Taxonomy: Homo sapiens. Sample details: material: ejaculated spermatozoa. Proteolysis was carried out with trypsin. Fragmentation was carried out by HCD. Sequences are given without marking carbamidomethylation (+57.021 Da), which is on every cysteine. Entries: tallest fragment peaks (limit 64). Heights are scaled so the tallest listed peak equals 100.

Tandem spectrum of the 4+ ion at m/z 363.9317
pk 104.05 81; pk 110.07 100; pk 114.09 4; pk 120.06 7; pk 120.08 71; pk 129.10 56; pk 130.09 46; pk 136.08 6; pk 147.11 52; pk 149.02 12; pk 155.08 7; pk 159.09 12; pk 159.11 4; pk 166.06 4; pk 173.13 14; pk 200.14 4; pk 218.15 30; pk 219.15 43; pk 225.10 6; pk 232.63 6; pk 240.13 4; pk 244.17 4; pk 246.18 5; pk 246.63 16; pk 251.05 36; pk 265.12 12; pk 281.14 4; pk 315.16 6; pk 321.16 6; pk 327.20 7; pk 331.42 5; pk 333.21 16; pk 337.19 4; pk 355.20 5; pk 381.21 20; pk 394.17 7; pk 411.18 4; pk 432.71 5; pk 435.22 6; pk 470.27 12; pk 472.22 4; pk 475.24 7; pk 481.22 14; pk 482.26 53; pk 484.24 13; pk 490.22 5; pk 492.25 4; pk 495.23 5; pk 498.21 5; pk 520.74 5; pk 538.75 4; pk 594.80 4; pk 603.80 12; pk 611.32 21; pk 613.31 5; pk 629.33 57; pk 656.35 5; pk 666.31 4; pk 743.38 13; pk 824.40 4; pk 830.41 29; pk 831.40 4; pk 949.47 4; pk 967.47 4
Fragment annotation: y1+ +K at 147.11, y2+ +V at 246.18, y3+ +S at 333.21, y4+ +H at 470.27, y5+ +W at 656.35, y6+ +S at 743.38, y7+ +S at 830.41, y8+ +H at 967.47, y8++ at 484.24, y1-H2O+ at 129.10, y1-NH3+ at 130.09, y8-H2O+ at 949.47, y8-H2O++ at 475.24, y11-H2O++ at 603.80, int. PGTV at 355.20, int. SWH at 411.18, int. PGTVH at 492.25, int. HSSW at 498.21, imm(M) at 104.05, imm(H) at 110.07, imm(W) at 159.09
Interpretation: MPGTVHSSWHSVK
Posterior probability: 99%
Also possible: none
Modified residues: none | Molecular formula: C64H97N19O18S | Precursor error: -0.2 ppm | Explained intensity: 47% | Cleavages seen: 8 of 12